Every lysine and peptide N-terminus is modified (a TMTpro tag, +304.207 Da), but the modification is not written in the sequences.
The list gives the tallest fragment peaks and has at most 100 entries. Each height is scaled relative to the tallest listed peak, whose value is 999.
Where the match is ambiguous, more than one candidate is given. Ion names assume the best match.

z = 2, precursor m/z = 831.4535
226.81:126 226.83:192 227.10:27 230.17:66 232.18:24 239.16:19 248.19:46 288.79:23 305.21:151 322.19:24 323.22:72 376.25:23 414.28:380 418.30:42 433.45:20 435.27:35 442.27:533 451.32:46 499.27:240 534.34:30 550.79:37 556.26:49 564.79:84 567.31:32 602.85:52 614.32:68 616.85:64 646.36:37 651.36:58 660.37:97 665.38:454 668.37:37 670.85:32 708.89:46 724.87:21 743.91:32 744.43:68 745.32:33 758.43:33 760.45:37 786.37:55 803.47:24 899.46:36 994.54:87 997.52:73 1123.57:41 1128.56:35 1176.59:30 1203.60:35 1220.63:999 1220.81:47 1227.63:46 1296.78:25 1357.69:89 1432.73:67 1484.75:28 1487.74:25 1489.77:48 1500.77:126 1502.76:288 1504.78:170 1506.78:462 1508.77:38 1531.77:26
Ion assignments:
| m/z | ion |
|---|---|
| 227.10 | int PE |
| 305.21 | cleaved tag |
| 322.19 | y2 |
| 414.28 | a1 |
| 435.27 | y3 |
| 442.27 | b1 |
| 499.27 | b6(2+) |
| 534.34 | y4 |
| 556.26 | int PELTD |
| 564.79 | b7(2+) |
| 614.32 | b8(2+) |
| 665.38 | y5 |
| 668.37 | b3 |
| 994.54 | y8 |
| 997.52 | b6 |
| 1123.57 | y9 |
| 1128.56 | b7 |
| 1203.60 | y10-NH3 |
| 1220.63 | y10 |
| 1227.63 | b8 |
ID: HPELTDMVIFR
P(correct): 99%
Explained intensity: 54%
Cleavages seen: 7 of 10
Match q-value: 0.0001
Measured neutral mass: 1660.892 Da
Order taken from the database: L4-D6, F10-R11

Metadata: Cleavage enzyme: trypsin. Instrument used: Orbitrap Fusion Lumos.